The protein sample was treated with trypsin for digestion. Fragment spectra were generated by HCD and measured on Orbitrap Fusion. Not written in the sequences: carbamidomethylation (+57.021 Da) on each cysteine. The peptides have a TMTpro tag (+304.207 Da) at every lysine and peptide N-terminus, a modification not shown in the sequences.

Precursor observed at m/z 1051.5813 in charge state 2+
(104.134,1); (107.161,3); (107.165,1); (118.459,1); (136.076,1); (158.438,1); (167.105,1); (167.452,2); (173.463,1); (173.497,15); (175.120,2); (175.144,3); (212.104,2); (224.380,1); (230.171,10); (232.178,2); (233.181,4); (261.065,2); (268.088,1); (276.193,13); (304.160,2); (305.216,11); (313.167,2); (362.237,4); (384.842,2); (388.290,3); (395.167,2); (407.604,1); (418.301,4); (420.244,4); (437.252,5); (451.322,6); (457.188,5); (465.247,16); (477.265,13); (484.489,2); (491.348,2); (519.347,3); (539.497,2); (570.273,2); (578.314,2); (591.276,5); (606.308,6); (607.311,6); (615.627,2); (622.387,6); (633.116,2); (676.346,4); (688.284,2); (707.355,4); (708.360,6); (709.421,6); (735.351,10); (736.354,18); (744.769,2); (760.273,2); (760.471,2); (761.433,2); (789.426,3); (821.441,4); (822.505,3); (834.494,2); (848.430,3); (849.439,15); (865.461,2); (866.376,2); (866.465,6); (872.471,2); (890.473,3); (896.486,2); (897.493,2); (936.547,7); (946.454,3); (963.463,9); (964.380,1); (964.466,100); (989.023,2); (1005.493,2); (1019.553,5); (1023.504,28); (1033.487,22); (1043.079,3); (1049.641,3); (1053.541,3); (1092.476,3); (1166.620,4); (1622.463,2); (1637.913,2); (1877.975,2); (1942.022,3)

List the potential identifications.
CPNLTYLNLSGNK - confident

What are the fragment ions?
136.076 -> Imm-Y, 305.216 -> tag ion, 437.252 -> a1, 451.322 -> y1, 465.247 -> b1, 622.387 -> y3, 676.346 -> b3, 709.421 -> y4, 761.433 -> a4, 789.426 -> b4, 822.505 -> y5, 872.471 -> b5-18, 890.473 -> b5, 936.547 -> y6, 1043.079 -> precursor-17^2, 1049.641 -> y7, 1053.541 -> b6, 1166.620 -> b7, 1637.913 -> y12

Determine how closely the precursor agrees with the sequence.
Error in ppm: -0.3 (calculated m/z 1051.5816).

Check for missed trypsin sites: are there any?
No site was missed.